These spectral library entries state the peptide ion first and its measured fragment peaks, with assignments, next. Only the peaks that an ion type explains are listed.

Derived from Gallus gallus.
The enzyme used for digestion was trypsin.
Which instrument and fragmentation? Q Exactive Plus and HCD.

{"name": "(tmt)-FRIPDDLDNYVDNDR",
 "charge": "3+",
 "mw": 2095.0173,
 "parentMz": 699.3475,
 "peaks": [[112.086,7.0,"immonium R-NH3"],[120.081,18.5,"immonium F"],[136.075,40.9,"immonium Y"],[158.092,10.7,"y1-NH3"],[175.118,70.0,"y1"],[213.084,7.3,"internal PD"],[230.076,10.4,"internal DN"],[230.170,44.4,"intact tag"],[267.173,23.3,"b2^2+"],[328.113,17.1,"internal PDD"],[387.158,7.6,"y3-NH3"],[404.188,50.5,"y3"],[429.755,54.7,"b5^2+"],[487.268,100.0,"b6^2+"],[516.314,12.4,"b2-NH3"],[519.214,17.4,"y4"],[601.323,52.2,"b8^2+"],[618.281,19.0,"y5"],[629.396,31.6,"b3-NH3"],[658.344,37.1,"b9^2+"],[693.669,11.3,"prec-NH3^3+"],[739.873,16.6,"b10^2+"],[781.346,14.3,"y6"],[846.922,15.1,"b12^2+"],[895.391,32.6,"y7"],[956.502,16.7,"b6-NH3"],[1010.418,12.5,"y8"],[1123.501,23.8,"y9"],[1238.524,11.7,"y10"]]}
Confidence: 99%

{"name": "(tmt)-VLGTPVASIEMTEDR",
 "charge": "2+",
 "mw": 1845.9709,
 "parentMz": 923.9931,
 "peaks": [[112.087,4.7,"immonium R-NH3"],[158.092,6.8,"y1-NH3"],[169.134,3.6,"internal PV-CO"],[175.119,67.4,"y1"],[197.128,4.8,"internal PV"],[230.170,100.0,"intact tag"],[268.166,4.0,"internal PVA"],[273.118,7.5,"y2-NH3"],[290.146,26.4,"y2"],[301.243,52.2,"a1"],[329.238,81.6,"b1"],[355.196,3.5,"internal GTPV"],[414.327,6.0,"a2"],[442.322,34.9,"b2"],[499.343,29.6,"b3"],[572.396,18.0,"a4"],[582.379,5.5,"b4-H2O"],[597.324,3.5,"internal PVASIE"],[600.391,47.0,"b4"],[651.276,17.4,"y5"],[780.317,4.7,"y6"],[796.514,12.1,"b6"],[867.550,8.9,"b7"],[914.982,11.2,"prec-H2O^2+"],[915.487,17.2,"prec-NH3^2+"],[936.570,4.9,"b8-H2O"],[954.582,8.3,"b8"],[980.434,8.9,"y8"],[1051.475,10.3,"y9"],[1196.708,6.2,"b10"],[1247.593,46.1,"y11"],[1348.650,6.1,"y12"],[1405.659,27.5,"y13"],[1518.741,30.0,"y14"],[1672.851,8.5,"b14"]]}
Confidence: 99%